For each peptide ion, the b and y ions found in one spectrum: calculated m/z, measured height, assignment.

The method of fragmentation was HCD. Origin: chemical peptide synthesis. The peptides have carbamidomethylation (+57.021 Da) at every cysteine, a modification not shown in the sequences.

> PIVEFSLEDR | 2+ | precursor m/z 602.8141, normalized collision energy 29
(175.119, 6) y1
(211.144, 50) b2
(290.146, 5) y2
(310.213, 13) b3
(419.188, 3) y3
(439.255, 11) b4
(532.273, 3) y4
(586.324, 3) b5
(619.305, 15) y5
(766.373, 29) y6
(895.416, 47) y7
(994.484, 100) y8
(1107.568, 14) y9

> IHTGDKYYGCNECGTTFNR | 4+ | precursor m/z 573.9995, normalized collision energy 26
(175.119, 7) y1
(218.619, 3) y3²⁺
(251.150, 60) b2
(269.143, 10) y4²⁺
(289.162, 16) y2
(319.666, 7) y5²⁺
(352.198, 7) b3
(408.206, 6) b7²⁺
(428.193, 7) y7²⁺
(436.230, 67) y3
(480.207, 16) b12³⁺
(489.738, 13) b8²⁺
(518.248, 4) b9²⁺
(524.246, 6) b5
(533.550, 1) b13³⁺
(537.278, 100) y4
(549.735, 3) y9²⁺
(586.240, 6) b15³⁺
(598.264, 17) b10²⁺
(638.326, 31) y5
(652.341, 3) b6
(655.285, 36) b11²⁺
(695.347, 74) y6
(719.806, 44) b12²⁺
(799.822, 9) b13²⁺
(815.405, 3) b7
(828.333, 16) b14²⁺
(855.378, 21) y7
(878.856, 3) b15²⁺
(978.468, 3) b8
(1195.520, 1) b10

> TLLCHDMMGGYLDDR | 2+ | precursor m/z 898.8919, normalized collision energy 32
(175.119, 51) y1
(215.139, 100) b2
(290.146, 100) y2
(328.223, 21) b3
(405.173, 16) y3
(488.254, 4) b4
(518.257, 9) y4
(625.313, 10) b5
(655.269, 64) y11²⁺
(681.320, 9) y5
(735.284, 64) y12²⁺
(738.342, 15) y6
(740.340, 33) b6
(791.826, 52) y13²⁺
(795.363, 71) y7
(848.368, 11) y14²⁺
(871.380, 21) b7
(926.404, 44) y8
(1002.421, 12) b8
(1057.444, 66) y9
(1059.442, 6) b9
(1172.471, 87) y10
(1279.527, 7) b11
(1309.530, 66) y11
(1469.561, 35) y12
(1507.638, 12) b13
(1582.645, 14) y13
(1622.665, 4) b14

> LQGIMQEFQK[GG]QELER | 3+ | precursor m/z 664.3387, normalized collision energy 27
(175.119, 18) y1
(242.150, 71) b2
(299.171, 27) b3
(304.162, 16) y2
(412.255, 7) b4
(417.246, 20) y3
(458.746, 12) y6²⁺
(522.775, 5) y7²⁺
(543.296, 2) b5
(546.288, 27) y4
(596.309, 14) y8²⁺
(659.335, 7) b10²⁺
(660.831, 7) y9²⁺
(674.347, 42) y5
(723.364, 1) b11²⁺
(724.860, 15) y10²⁺
(790.380, 47) y11²⁺
(800.397, 5) b7
(846.922, 10) y12²⁺
(875.433, 100) y13²⁺
(916.485, 30) y6
(939.462, 8) y14²⁺
(947.466, 2) b8
(1044.543, 20) y7
(1075.524, 2) b9
(1191.612, 19) y8
(1320.654, 13) y9
(1448.713, 5) y10
(1579.753, 1) y11